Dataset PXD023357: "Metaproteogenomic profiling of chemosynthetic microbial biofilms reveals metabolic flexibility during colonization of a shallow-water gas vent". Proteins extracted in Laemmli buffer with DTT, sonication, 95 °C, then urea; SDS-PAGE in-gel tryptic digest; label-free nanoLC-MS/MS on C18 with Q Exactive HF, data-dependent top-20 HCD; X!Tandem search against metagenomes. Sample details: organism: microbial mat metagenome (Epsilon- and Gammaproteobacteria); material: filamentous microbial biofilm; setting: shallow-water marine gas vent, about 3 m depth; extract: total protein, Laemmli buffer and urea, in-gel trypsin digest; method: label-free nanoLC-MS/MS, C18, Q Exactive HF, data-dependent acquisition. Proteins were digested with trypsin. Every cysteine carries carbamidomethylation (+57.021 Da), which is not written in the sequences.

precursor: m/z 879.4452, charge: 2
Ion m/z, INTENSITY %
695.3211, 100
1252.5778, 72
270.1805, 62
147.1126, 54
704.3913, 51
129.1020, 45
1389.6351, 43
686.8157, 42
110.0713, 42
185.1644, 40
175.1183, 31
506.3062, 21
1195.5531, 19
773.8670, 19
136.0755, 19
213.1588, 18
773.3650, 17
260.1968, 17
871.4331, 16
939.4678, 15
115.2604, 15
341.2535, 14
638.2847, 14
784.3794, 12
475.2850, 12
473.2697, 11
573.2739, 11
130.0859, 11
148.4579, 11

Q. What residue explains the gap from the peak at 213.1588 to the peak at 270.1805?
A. The observed gap, 57.0217, agrees with the residue mass of glycine (G), 57.0215.

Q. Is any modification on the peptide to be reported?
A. Nope.

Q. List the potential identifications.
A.
1) VIGVHGNFDDTQNTLK - 99%

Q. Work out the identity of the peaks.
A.
m/z 110.07: H immonium
m/z 129.10: y1-H2O
m/z 130.09: y1-NH3
m/z 147.11: y1
m/z 185.16: a2
m/z 213.16: b2
m/z 260.20: y2
m/z 270.18: b3
m/z 475.29: y4
m/z 506.31: b5
m/z 695.32: y12++
m/z 704.39: y6
m/z 773.37: y14++
m/z 773.87: y14++ 13C
m/z 939.47: b9
m/z 1195.55: y10
m/z 1252.58: y11
m/z 1389.64: y12

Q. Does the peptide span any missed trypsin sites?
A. No site was missed.

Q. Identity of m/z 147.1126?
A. That peak, m/z 147.1126, is y1: the last residue (K), charge 1+.

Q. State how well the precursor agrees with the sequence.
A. The calculated value is m/z 879.4445, and the resulting error is +0.8 ppm.